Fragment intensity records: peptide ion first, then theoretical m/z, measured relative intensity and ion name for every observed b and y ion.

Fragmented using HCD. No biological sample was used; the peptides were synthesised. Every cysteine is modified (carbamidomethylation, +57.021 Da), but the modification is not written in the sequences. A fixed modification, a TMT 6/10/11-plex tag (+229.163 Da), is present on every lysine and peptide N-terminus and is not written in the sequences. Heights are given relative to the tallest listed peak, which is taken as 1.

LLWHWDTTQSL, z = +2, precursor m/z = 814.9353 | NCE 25
132.102 Th, 0.05 [y1+];
219.134 Th, 0.03 [y2+];
343.254 Th, 0.08 [b1+];
347.193 Th, 0.15 [y3+];
448.240 Th, 0.08 [y4+];
456.338 Th, 0.13 [b2+];
483.282 Th, 0.10 [b5++];
540.795 Th, 0.41 [b6++];
549.288 Th, 0.05 [y5+];
591.319 Th, 0.35 [b7++];
641.843 Th, 0.37 [b8++];
642.418 Th, 0.18 [b3+];
664.315 Th, 0.05 [y6+];
705.872 Th, 1.00 [b9++];
749.388 Th, 0.89 [b10++];
779.477 Th, 0.50 [b4+];
850.394 Th, 0.11 [y7+];
965.556 Th, 0.18 [b5+];
987.453 Th, 0.14 [y8+];
1080.583 Th, 0.17 [b6+];
1181.630 Th, 0.09 [b7+];
1282.678 Th, 0.11 [b8+]

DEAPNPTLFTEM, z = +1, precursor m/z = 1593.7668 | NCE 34
279.101 Th, 0.02 [y2+];
345.197 Th, 0.31 [b1+];
380.149 Th, 0.02 [y3+];
474.240 Th, 0.67 [b2+];
545.277 Th, 1.00 [b3+];
640.301 Th, 0.01 [y5+];
642.330 Th, 0.17 [b4+];
756.373 Th, 0.80 [b5+];
838.401 Th, 0.08 [y7+];
853.425 Th, 0.07 [b6+];
954.473 Th, 0.34 [b7+];
1067.557 Th, 0.26 [b8+];
1120.534 Th, 0.01 [y10+];
1214.625 Th, 0.13 [b9+];
1315.673 Th, 0.03 [b10+];
1444.716 Th, 0.04 [b11+]

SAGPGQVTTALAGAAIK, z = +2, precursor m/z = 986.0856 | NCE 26
317.202 Th, 0.23 [b1+];
376.276 Th, 1.00 [y1+];
388.239 Th, 0.40 [b2+];
445.261 Th, 0.40 [b3+];
489.360 Th, 0.50 [y2+];
542.314 Th, 0.03 [b4+];
560.397 Th, 0.35 [y3+];
599.335 Th, 0.08 [b5+];
631.434 Th, 0.12 [y4+];
688.456 Th, 0.53 [y5+];
727.394 Th, 0.39 [b6+];
759.493 Th, 0.44 [y6+];
763.959 Th, 0.11 [y14++];
792.470 Th, 0.16 [y15++];
826.462 Th, 0.52 [b7+];
827.988 Th, 0.14 [y16++];
872.577 Th, 0.34 [y7+];
927.510 Th, 0.21 [b8+];
943.614 Th, 0.25 [y8+];
1028.557 Th, 0.18 [b9+];
1044.661 Th, 0.21 [y9+];
1099.594 Th, 0.27 [b10+];
1145.709 Th, 0.46 [y10+];
1212.679 Th, 0.27 [b11+];
1244.778 Th, 0.21 [y11+];
1283.716 Th, 0.32 [b12+];
1372.836 Th, 0.05 [y12+];
1411.774 Th, 0.19 [b14+];
1429.858 Th, 0.03 [y13+];
1482.811 Th, 0.18 [b15+];
1526.910 Th, 0.15 [y14+];
1583.932 Th, 0.20 [y15+];
1595.895 Th, 0.27 [b16+];
1654.969 Th, 0.07 [y16+]

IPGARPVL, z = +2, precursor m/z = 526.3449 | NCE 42
132.102 Th, 0.02 [y1+];
231.170 Th, 0.22 [y2+];
328.223 Th, 0.15 [y3+];
343.254 Th, 0.95 [b1+];
355.221 Th, 0.04 [y7++];
362.737 Th, 0.29 [b5++];
411.263 Th, 0.03 [b6++];
440.307 Th, 0.02 [b2+];
460.798 Th, 0.03 [b7++];
484.324 Th, 0.02 [y4+];
497.328 Th, 0.17 [b3+];
555.361 Th, 0.02 [y5+];
568.366 Th, 0.15 [b4+];
612.383 Th, 0.06 [y6+];
709.436 Th, 1.00 [y7+]

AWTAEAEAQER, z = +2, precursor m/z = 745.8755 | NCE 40
175.119 Th, 0.82 [y1+];
301.207 Th, 1.00 [b1+];
304.162 Th, 0.10 [y2+];
432.220 Th, 0.08 [y3+];
487.287 Th, 0.34 [b2+];
503.257 Th, 0.61 [y4+];
588.334 Th, 0.32 [b3+];
632.300 Th, 0.07 [y5+];
659.371 Th, 0.32 [b4+];
703.337 Th, 0.37 [y6+];
788.414 Th, 0.52 [b5+];
832.380 Th, 0.09 [y7+];
859.451 Th, 0.31 [b6+];
903.417 Th, 0.18 [y8+];
988.494 Th, 0.24 [b7+];
1004.464 Th, 0.23 [y9+];
1059.531 Th, 0.09 [b8+];
1187.589 Th, 0.02 [b9+];
1190.544 Th, 0.19 [y10+];
1316.632 Th, 0.06 [b10+]

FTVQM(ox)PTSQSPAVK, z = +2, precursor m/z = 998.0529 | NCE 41
376.276 Th, 1.00 [y1+];
377.239 Th, 0.55 [b1+];
475.344 Th, 0.40 [y2+];
478.286 Th, 0.82 [b2+];
546.381 Th, 0.08 [y3+];
577.355 Th, 0.53 [b3+];
643.434 Th, 0.77 [y4+];
705.413 Th, 0.73 [b4+];
730.466 Th, 0.26 [y5+];
852.449 Th, 0.05 [b5+];
858.525 Th, 0.05 [y6+];
945.557 Th, 0.11 [y7+];
1046.604 Th, 0.03 [y8+];
1143.657 Th, 0.11 [y9+]

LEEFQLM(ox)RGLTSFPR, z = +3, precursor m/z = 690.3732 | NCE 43
175.119 Th, 0.60 [y1+];
210.124 Th, 0.02 [y3++];
272.172 Th, 0.43 [y2+];
343.254 Th, 0.44 [b1+];
360.706 Th, 0.01 [y6++];
389.216 Th, 0.01 [y7++];
419.240 Th, 0.15 [y3+];
467.267 Th, 0.11 [y8++];
472.297 Th, 0.49 [b2+];
506.272 Th, 0.27 [y4+];
601.339 Th, 1.00 [b3+];
607.320 Th, 0.20 [y5+];
720.404 Th, 0.28 [y6+];
748.408 Th, 0.38 [b4+];
777.425 Th, 0.36 [y7+];
876.466 Th, 0.35 [b5+];
989.551 Th, 0.09 [b6+]

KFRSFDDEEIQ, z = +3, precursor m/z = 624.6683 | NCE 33
147.076 Th, 0.31 [y1+];
260.160 Th, 0.08 [y2+];
620.366 Th, 0.09 [b6++];
677.880 Th, 0.18 [b7++];
742.401 Th, 0.16 [b8++];
806.922 Th, 1.00 [b9++];
863.464 Th, 0.16 [b10++]

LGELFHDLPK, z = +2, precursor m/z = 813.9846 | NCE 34
343.254 Th, 0.16 [b1+];
376.276 Th, 0.23 [y1+];
400.276 Th, 0.07 [b2+];
473.328 Th, 1.00 [y2+];
521.282 Th, 0.13 [b7++];
529.318 Th, 0.35 [b3+];
577.824 Th, 0.03 [b8++];
586.413 Th, 0.73 [y3+];
626.350 Th, 0.04 [b9++];
642.402 Th, 0.29 [b4+];
642.861 Th, 0.08 [y9++];
701.440 Th, 0.22 [y4+];
789.471 Th, 0.30 [b5+];
838.498 Th, 0.23 [y5+];
926.530 Th, 0.15 [b6+];
985.567 Th, 0.12 [y6+];
1041.557 Th, 0.84 [b7+];
1098.651 Th, 0.09 [y7+];
1154.641 Th, 0.27 [b8+];
1284.715 Th, 0.09 [y9+]

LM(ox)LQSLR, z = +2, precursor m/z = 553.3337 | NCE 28
175.119 Th, 1.00 [y1+];
288.203 Th, 0.10 [y2+];
343.254 Th, 0.34 [b1+];
375.235 Th, 0.06 [y3+];
490.290 Th, 0.15 [b2+];
503.294 Th, 0.08 [y4+];
603.374 Th, 0.12 [b3+];
616.378 Th, 0.09 [y5+];
731.432 Th, 0.21 [b4+];
763.413 Th, 0.15 [y6+];
818.464 Th, 0.23 [b5+];
931.548 Th, 0.24 [b6+]

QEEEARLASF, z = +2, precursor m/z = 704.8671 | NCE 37
166.086 Th, 0.22 [y1+];
253.118 Th, 0.26 [y2+];
324.155 Th, 0.02 [y3+];
358.229 Th, 0.36 [b1+];
437.239 Th, 0.02 [y4+];
486.751 Th, 0.45 [b6++];
487.271 Th, 0.48 [b2+];
543.293 Th, 0.09 [b7++];
578.812 Th, 0.15 [b8++];
593.341 Th, 0.07 [y5+];
616.314 Th, 0.54 [b3+];
622.328 Th, 0.17 [b9++];
664.378 Th, 0.72 [y6+];
745.357 Th, 1.00 [b4+];
793.420 Th, 0.22 [y7+];
816.394 Th, 0.34 [b5+];
922.463 Th, 0.27 [y8+];
972.495 Th, 0.03 [b6+];
1051.505 Th, 0.31 [y9+]